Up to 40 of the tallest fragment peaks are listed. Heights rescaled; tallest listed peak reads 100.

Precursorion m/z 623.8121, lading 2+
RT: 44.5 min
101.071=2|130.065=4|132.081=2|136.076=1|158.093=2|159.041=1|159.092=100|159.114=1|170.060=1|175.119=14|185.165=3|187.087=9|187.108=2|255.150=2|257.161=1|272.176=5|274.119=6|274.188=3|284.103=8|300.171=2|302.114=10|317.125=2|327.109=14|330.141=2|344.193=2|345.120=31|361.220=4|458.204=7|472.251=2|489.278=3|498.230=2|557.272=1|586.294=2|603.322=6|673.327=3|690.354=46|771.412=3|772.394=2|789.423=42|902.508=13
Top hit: [Carbamyl]-DWLVSNQSVR 0.99
Mods: carbamylation on the N-terminus; Calculated mass: 1245.6102 Da; Bond coverage: 9 of 9; Protein: Pleckstrin (PLEK, P08567); Protein positions: 163-172; Protein's organism: Homo sapiens; Residues the ladder does not order: none
Peak identities:
- imm(Q), 101.071
- y1-17, 158.093
- b1, 159.041
- imm(W), 159.092
- VS-28 internal, 159.114
- y1, 175.119
- VS internal, 187.108
- y2-17, 257.161
- WL-28 internal, 272.176
- y2, 274.188
- WL internal, 300.171
- a2, 317.125
- b2-18, 327.109
- SNQ internal, 330.141
- y3-17, 344.193
- b2, 345.120
- y3, 361.220
- b3, 458.204
- y4-17, 472.251
- y4, 489.278
- b4, 557.272
- y5-17, 586.294
- y5, 603.322
- y6-17, 673.327
- y6, 690.354
- y7-18, 771.412
- y7-17, 772.394
- y7, 789.423
- y8, 902.508

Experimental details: Taxonomy: Homo sapiens. Recorded for this sample: clinical group: histologically normal; time: adult; material: monocytes; extract: basic reversed-phase peptide fractionation; method: basic reversed-phase fractionation, LTQ Orbitrap Velos; fraction: 07. The experiment used HCD for fragmentation.